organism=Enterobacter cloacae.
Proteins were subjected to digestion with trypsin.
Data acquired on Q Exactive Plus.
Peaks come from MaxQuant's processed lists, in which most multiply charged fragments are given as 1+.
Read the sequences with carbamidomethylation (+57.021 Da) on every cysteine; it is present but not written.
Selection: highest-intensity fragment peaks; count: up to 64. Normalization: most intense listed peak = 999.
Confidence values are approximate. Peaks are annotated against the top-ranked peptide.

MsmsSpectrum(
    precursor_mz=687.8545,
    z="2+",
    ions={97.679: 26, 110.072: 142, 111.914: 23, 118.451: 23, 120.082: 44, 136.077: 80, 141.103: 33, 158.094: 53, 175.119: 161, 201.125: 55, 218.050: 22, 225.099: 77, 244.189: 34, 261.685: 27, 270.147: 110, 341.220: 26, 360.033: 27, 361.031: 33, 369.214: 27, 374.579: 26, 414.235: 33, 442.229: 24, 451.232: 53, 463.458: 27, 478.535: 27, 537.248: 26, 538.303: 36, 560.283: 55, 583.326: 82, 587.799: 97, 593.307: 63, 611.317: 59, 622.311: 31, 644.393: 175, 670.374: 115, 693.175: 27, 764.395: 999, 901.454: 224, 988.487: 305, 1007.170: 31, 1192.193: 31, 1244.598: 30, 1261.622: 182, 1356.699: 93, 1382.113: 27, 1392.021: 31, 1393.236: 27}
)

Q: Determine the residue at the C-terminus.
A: The residue is arginine (R).

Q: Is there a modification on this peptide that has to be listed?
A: No reportable modification.

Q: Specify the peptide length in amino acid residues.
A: It has 12 residues.

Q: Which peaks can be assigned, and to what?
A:
m/z 175.119: y1 +R
m/z 538.303: y4 +YVT
m/z 764.395: y6 +PE
m/z 901.454: y7 +H
m/z 451.232: y7 2+
m/z 988.487: y8 +S
m/z 587.799: y10 2+ +SV
m/z 1261.622: y11 +S
m/z 201.125: b2 +LS
m/z 611.317: b6
m/z 158.094: y1-NH3
m/z 442.229: y7-H2O 2+
m/z 1244.598: y11-NH3
m/z 622.311: y11-H2O 2+
m/z 270.147: b3-H2O
m/z 369.214: b4-H2O
m/z 593.307: b6-H2O
m/z 583.326: a6
m/z 225.099: internal-SH
m/z 110.072: imm. H
m/z 136.077: imm. Y

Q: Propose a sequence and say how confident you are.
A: LSSVSHPEYVTR (confident)

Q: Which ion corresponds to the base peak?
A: m/z 764.395 represents y6, namely the last 6 residues (PEYVTR), charge 1+.